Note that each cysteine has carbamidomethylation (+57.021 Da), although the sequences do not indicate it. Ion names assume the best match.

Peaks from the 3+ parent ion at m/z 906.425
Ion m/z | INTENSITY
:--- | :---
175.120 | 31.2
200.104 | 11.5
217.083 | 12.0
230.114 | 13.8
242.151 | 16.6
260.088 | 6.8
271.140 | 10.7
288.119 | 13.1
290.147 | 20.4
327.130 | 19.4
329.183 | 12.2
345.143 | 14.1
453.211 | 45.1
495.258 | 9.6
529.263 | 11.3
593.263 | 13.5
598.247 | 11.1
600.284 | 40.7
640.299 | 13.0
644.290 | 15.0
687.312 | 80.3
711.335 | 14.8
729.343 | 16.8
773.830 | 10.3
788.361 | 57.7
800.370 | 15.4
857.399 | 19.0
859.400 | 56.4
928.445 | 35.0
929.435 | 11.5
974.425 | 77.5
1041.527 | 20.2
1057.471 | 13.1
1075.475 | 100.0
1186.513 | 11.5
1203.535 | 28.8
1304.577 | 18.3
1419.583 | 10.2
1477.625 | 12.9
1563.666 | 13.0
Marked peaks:
y1+: 175.12
y2+: 290.15
y3+: 453.21
y4+: 600.28
y5+: 687.31
y6+: 788.36
y7+: 859.40
y8+: 974.43
y9+: 1075.48
y10+: 1203.54
y11+: 1304.58
y14+: 1563.67
b3+: 242.15
b4+: 329.18
b6+: 529.26
b8+: 729.34
b9+: 857.40
b10+: 928.45
b11+: 1041.53
y9-H2O+: 1057.47
y10-NH3+: 1186.51
y10-H2O++: 593.26
y14-NH3++: 773.83
b7-H2O+: 640.30
b8-H2O+: 711.34
AQ internal: 200.10
SE internal: 217.08
TQ internal: 230.11
SGD internal: 260.09
AQA internal: 271.14
SEA internal: 288.12
DTQ-H2O internal: 327.13
DTQ internal: 345.14
Proposed peptide: GALSEAEAQALLSGDTQTDATSFYDR
ID confidence: secure, 99%
Modifications: none; Protein: Glucosidase 2 subunit beta (PRKCSH, P14314); Residues: 246-271; Neutral mass: 2716.253 Da; Residues the ladder does not order: G1-L3, E5-A6, E7-A8, S13-D15

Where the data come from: The specimen is from Homo sapiens. Fragmentation | HCD.